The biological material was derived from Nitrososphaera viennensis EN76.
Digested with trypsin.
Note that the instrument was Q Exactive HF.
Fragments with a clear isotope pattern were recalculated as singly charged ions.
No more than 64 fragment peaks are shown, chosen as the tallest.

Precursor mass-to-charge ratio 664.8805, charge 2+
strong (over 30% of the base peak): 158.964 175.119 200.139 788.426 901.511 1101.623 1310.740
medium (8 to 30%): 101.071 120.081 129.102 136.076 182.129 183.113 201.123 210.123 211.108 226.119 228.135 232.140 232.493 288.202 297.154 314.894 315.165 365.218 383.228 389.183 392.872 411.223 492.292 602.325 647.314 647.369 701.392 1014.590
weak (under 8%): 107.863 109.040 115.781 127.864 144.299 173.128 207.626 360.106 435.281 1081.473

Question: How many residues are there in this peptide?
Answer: Number of residues: 12.

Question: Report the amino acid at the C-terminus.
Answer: Residue: arginine (R).

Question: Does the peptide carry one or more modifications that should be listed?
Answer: The answer is no.

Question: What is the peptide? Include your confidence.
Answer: QVSLLSVLQEGR, near certain

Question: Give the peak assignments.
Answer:
175.119 y1+
232.140 y2+
602.325 y5+
701.392 y6+
788.426 y7+
901.511 y8+
1014.590 y9+
1101.623 y10+
228.135 b2+
315.165 b3+
210.123 b2-H2O+
211.108 b2-NH3+
297.154 b3-H2O+
411.223 b4-NH3+
101.071 a1+
200.139 a2+
173.128 SL-CO internal
183.113 SL-H2O internal
201.123 SL internal

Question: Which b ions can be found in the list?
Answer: b2 and b3.

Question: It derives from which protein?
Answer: Putative Mg-chelatase subunit (NVIE_008220, A0A060HIB4), residues 254 to 265.